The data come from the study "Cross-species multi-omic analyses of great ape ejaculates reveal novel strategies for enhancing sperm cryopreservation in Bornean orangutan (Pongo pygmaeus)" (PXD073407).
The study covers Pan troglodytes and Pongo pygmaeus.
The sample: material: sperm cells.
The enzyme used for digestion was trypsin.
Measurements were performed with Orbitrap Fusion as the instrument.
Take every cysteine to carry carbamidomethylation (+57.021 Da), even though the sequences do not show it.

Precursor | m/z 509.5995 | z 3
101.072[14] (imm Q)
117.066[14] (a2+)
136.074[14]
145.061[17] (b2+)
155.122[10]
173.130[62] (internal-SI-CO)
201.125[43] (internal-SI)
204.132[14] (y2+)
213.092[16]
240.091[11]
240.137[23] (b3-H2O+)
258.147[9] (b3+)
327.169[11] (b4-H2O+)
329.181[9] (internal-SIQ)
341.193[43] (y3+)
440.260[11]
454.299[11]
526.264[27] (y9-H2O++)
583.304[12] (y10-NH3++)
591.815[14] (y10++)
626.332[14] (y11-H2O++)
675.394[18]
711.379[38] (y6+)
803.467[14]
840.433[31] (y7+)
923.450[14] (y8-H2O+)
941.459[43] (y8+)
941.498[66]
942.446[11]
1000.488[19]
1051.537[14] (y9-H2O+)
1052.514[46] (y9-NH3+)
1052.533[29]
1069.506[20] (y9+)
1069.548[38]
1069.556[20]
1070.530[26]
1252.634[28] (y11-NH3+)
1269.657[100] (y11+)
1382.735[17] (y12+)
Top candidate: GSISIQTEEQIHGK
Estimated confidence: secure, 99%
Modifications: none
Calculated mass: 1525.7736 Da
Intensity explained: 68%
Cleavages seen: 9 of 13
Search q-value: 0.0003
Neutral mass: 1525.777 Da
Stretches of unproven order: G1-S2, E9-I11, G13-K14